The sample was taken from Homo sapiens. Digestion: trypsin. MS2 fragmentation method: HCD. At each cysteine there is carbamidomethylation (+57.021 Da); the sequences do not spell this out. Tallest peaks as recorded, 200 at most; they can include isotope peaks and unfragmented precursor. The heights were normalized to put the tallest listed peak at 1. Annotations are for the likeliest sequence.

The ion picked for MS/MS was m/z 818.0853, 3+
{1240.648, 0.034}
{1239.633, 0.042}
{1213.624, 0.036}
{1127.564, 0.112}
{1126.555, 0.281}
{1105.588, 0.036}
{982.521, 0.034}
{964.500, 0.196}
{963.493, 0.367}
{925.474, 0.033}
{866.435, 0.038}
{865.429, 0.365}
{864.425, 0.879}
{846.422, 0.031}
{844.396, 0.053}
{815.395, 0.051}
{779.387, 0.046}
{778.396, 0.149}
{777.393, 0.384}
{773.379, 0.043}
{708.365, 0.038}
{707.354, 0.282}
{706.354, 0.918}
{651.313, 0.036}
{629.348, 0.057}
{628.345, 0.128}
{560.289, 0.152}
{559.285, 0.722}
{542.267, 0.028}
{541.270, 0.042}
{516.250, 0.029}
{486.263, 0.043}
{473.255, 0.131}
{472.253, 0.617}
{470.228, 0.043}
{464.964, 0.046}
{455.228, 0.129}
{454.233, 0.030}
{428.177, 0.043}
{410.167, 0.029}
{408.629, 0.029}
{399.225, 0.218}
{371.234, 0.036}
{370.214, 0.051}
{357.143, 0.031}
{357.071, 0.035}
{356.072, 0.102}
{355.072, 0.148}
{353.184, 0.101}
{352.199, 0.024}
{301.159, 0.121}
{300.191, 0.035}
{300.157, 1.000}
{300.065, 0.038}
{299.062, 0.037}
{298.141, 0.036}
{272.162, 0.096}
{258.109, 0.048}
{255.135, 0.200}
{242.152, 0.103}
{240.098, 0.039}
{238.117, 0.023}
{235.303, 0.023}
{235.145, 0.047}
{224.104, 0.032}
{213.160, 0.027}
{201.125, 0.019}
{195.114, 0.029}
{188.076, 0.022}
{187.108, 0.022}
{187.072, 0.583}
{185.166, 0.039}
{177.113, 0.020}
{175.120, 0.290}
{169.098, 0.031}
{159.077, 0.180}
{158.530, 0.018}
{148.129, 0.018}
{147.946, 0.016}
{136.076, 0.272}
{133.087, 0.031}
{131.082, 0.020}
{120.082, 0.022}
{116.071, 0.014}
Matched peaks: [(175.12, "y1 +R"), (472.25, "y4 +PAE"), (559.29, "y5 +S"), (706.35, "y6 +F"), (777.39, "y7 +A"), (864.43, "y8 +S"), (963.49, "y9 +V"), (1126.56, "y10 +Y"), (1239.63, "y11 +L"), (187.07, "b2 +DA"), (300.16, "b3 +L"), (399.23, "b4 +V"), (486.26, "b5 +S"), (455.23, "y4-NH3"), (541.27, "y5-H2O"), (846.42, "y8-H2O"), (159.08, "a2"), (272.16, "a3"), (169.10, "int. PA"), (185.17, "int. LV-CO"), (187.11, "int. VS"), (213.16, "int. LV"), (242.15, "int. LQ"), (258.11, "int. DAA"), (298.14, "int. PAE"), (300.19, "int. LVS"), (120.08, "imm F"), (136.08, "imm Y"), (188.08, "b2 13C"), (301.16, "b3 13C"), (473.26, "y4 13C"), (560.29, "y5 13C"), (707.35, "y6 13C"), (778.40, "y7 13C"), (865.43, "y8 13C"), (866.44, "y8 13C2"), (964.50, "y9 13C"), (1127.56, "y10 13C")]
Leading candidate: DALVSTDAALQQLYVSAFSPAER 99%
Mass error: +2.4 ppm
Intensity explained: 81%
Cleavages seen: 13 of 22
Protein match: Archaemetzincin-1 (AMZ1, Q400G9)
Protein positions: 19-41
Precursor neutral mass: 2451.234 Da
Order taken from the database: D1-A2, T6-Q12, P20-E22